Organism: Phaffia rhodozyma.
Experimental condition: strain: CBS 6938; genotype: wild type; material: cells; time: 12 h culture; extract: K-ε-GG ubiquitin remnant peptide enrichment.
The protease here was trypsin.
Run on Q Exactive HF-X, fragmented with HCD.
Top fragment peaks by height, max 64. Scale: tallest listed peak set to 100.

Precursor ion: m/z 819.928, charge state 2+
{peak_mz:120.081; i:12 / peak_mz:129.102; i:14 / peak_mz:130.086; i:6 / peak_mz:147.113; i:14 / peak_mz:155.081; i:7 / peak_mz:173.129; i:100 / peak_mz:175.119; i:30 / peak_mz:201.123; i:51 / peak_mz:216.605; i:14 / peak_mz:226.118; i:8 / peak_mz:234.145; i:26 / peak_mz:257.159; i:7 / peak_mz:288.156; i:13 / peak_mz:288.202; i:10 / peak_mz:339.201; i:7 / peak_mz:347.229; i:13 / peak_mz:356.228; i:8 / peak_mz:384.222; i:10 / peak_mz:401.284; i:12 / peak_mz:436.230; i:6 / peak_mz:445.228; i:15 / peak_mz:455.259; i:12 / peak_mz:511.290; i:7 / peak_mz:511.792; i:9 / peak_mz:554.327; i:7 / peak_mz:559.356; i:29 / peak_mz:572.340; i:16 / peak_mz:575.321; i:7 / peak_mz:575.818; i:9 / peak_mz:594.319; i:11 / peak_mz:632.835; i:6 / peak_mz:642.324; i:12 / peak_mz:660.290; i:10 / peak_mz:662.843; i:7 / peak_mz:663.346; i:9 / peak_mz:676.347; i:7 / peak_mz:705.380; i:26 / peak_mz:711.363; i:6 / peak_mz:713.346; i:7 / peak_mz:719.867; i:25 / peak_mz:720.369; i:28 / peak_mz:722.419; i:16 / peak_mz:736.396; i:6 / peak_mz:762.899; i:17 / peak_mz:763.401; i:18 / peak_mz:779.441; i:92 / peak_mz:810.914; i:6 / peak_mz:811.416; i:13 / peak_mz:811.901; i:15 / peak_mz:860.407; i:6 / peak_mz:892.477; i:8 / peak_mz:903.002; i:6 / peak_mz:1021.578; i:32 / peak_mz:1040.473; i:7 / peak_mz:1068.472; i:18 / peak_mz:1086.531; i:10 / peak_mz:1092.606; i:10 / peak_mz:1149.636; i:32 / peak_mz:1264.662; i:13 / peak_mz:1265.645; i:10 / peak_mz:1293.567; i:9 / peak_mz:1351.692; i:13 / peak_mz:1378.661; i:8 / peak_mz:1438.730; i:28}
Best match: TVSSDGAK(+114.04)GYGTLIR
Match probability: 99%
PTMs: a diglycine remnant of ubiquitin on K8; Explained intensity: 59%; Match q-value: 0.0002; Protein match: Cytoskeleton assembly control protein (A0A0F7SEG5); Organism: Phaffia rhodozyma; Measured neutral mass: 1637.841 Da; Order not fixed by the main ion series: T1-V2, G11-T12
Annotation:
173.129,a2
779.441,y7
201.123,b2
1149.636,y10
1021.578,y8
175.119,y1
559.356,y5
1438.730,y13
720.369,y13 2+ M+1
719.867,y13 2+
722.419,y6
288.156,b3
1264.662,y11
811.416,parent-NH3 2+
1351.692,y12
401.284,y3
1092.606,y9
288.202,y2
575.818,y10 2+ M+1
511.792,y8 2+ M+1
511.290,y8 2+
575.321,y10 2+
676.347,y12 2+
632.835,y11 2+
860.407,b8
810.914,parent-H2O 2+